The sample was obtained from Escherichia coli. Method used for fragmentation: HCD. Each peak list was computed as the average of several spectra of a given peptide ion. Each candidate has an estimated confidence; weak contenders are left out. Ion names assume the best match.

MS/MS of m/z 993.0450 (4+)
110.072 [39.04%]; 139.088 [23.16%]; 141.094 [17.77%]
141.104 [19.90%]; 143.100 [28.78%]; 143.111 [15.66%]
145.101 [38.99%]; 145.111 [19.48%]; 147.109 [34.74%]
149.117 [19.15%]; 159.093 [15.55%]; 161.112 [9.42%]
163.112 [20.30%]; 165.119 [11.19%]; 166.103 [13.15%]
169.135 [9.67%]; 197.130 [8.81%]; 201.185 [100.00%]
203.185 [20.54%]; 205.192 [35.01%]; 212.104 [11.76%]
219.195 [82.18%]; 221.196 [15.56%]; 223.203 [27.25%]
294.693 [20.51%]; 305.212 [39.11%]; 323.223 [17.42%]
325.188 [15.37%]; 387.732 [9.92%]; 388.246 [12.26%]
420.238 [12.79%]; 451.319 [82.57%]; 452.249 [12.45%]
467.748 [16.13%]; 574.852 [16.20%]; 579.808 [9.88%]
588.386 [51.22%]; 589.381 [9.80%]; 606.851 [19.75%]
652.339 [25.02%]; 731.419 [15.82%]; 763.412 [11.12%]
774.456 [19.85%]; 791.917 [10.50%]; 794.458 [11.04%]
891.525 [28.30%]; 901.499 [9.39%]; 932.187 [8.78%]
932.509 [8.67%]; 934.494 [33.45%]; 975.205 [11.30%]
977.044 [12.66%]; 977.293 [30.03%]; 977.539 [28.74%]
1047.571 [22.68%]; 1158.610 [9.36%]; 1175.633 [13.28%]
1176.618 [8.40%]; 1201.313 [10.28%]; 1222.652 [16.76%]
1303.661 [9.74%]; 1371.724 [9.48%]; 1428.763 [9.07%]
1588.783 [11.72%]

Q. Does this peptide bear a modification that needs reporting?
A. Yes, it is modified: an iTRAQ 8-plex tag on the N-terminus, oxidation on M1, an iTRAQ 8-plex tag on K6, deamidation on N9, an iTRAQ 8-plex tag on K10, carbamidomethylation on C15, carbamidomethylation on C21 and an iTRAQ 8-plex tag on K24.

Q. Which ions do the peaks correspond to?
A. 451.319 = y(1) +K(itraq8), 588.386 = y(2) +H, 294.693 = y(2) 2+, 774.456 = y(3) +W, 387.732 = y(3) 2+, 934.494 = y(4) +C(cam), 467.748 = y(4) 2+, 1047.571 = y(5) +I, 1175.633 = y(6) +Q, 1428.763 = y(9) +GPV, 452.249 = b(1) +(itraq8)-M(ox), 652.339 = b(3) +EA, 606.851 = b(6) 2+ +AGK(itraq8), 763.412 = b(9) 2+ +PTN(deam), 794.458 = b(14) 3+, 932.187 = b(18) 3+, 1158.610 = y(6)-NH3, 579.808 = y(6)-NH3 2+, 977.044 = parent-CH4SO 4+, 325.188 = internal PNL, 110.072 = imm H, 159.093 = imm W, 305.212 = intact tag, 589.381 = y(2) 13C, 932.509 = b(18) 3+ 13C, 977.293 = parent-CH4SO 4+ 13C, 977.539 = parent-CH4SO 4+ 13C2, 1176.618 = y(6) 13C

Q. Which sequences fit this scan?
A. (itraq8)-M(ox)EAAGK(itraq8)PTN(deam)K(itraq8)PNLVC(cam)GPVQIC(cam)WHK(itraq8) 90% or (itraq8)-M(ox)EAAGK(itraq8)PTNK(itraq8)PN(deam)LVC(cam)GPVQIC(cam)WHK(itraq8) 10%
Localization is not certain.

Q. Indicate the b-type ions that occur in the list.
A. b1, b3, b6, b9, b14 and b18.

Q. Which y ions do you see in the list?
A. y1, y2, y3, y4, y5, y6 and y9.